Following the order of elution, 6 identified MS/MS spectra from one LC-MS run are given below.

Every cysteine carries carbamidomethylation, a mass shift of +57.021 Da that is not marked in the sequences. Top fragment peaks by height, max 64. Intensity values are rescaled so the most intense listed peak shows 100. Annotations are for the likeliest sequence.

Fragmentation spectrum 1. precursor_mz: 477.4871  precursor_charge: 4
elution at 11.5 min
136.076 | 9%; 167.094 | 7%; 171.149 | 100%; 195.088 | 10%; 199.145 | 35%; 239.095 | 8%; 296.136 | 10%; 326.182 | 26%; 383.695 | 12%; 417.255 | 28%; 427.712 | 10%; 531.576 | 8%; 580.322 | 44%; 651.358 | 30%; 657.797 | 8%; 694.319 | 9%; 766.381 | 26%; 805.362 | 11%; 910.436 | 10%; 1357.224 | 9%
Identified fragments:
417.255: y3
580.322: y4
651.358: y5
326.182: y5(2+)
766.381: y6
383.695: y6(2+)
910.436: y8
657.797: y12(2+)
805.362: y15(2+)
199.145: b2
171.149: a2
167.094: internal GH-CO
195.088: internal GH
296.136: internal TGH
136.076: imm(Y)
Assignment: VVVTGHTDTSGSDAYNRK
Probability: 0.90

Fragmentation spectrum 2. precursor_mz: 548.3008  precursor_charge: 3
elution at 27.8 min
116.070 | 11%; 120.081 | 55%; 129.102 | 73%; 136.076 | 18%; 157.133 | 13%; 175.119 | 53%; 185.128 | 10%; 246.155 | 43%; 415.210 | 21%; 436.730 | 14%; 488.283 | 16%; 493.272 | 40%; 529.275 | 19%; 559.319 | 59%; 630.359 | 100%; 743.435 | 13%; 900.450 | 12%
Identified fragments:
175.119: y1
246.155: y2
488.283: y4
559.319: y5
630.359: y6
743.435: y7
529.275: b5
415.210: b8(2+)
900.450: b9
157.133: internal AL-CO
185.128: internal AL
Assignment: DGRVTKGDALAALEAR
Probability: 0.99

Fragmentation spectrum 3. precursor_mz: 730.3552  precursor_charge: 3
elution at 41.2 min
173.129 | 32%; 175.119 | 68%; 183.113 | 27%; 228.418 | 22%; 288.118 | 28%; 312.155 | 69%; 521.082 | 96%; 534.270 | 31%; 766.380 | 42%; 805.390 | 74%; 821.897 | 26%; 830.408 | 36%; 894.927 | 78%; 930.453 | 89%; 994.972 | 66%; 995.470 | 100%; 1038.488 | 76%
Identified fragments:
175.119: y1
534.270: y4
805.390: y7
766.380: y14(2+)
830.408: y15(2+)
894.927: y16(2+)
930.453: y17(2+)
994.972: y18(2+)
1038.488: y19(2+)
821.897: y15-NH3(2+)
183.113: b2-H2O
312.155: b3-H2O
173.129: a2
288.118: internal SEA
995.470: y18(2+) 13C
Assignment: LSEAEQAADREALAAEMIDR
Probability: 0.90

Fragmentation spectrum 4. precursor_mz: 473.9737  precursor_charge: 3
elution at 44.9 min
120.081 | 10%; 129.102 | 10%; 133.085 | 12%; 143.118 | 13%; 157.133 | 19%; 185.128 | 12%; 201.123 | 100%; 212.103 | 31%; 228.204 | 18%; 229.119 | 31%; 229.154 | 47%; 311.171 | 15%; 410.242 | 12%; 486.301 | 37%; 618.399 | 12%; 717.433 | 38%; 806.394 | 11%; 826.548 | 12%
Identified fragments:
486.301: y4
826.548: y7
618.399: y11(2+)
185.128: b2
157.133: a2
311.171: internal PNV
410.242: internal PNVV
Assignment: IAPNVVVKIPLTR
Probability: 0.90

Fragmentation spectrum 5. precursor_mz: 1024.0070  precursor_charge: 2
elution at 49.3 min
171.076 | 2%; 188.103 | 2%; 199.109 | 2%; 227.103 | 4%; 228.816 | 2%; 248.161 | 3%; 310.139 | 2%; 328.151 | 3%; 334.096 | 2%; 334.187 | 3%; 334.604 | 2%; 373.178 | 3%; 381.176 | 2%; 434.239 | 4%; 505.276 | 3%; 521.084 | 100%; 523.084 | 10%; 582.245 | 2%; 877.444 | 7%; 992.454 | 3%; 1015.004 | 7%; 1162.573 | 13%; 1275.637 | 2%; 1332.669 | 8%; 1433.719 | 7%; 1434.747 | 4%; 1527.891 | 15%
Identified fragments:
248.161: y2
434.239: y3
505.276: y4
877.444: y8
992.454: y9
1162.573: y11
1275.637: y12
1332.669: y13
1433.719: y14
188.103: a2
1015.004: p-H2O(2+)
310.139: internal PET-H2O
328.151: internal PET
Assignment: QSPETATGLGIDSGDLAWTK
Probability: 0.90

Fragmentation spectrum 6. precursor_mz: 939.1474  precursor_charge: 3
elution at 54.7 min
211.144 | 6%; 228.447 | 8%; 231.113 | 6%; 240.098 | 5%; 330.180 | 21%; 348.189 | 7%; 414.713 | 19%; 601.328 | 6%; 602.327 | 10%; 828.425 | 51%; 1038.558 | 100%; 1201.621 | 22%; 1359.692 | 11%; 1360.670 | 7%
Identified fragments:
602.327: y5
828.425: y7
414.713: y7(2+)
1038.558: y9
1201.621: y10
1359.692: y12
348.189: b3
231.113: b2-H2O
330.180: b3-H2O
601.328: b6-H2O
211.144: internal PI
Assignment: FTVVATQNPIEQQGTYPLPEAQLDR
Probability: 0.90

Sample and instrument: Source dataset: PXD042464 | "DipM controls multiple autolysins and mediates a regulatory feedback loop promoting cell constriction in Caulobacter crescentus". The sample derives from Caulobacter vibrioides. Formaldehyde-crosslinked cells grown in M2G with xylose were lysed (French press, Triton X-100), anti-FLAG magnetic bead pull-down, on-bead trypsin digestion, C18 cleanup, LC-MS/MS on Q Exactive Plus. Digestion: trypsin. Instrument: Q Exactive Plus, HCD.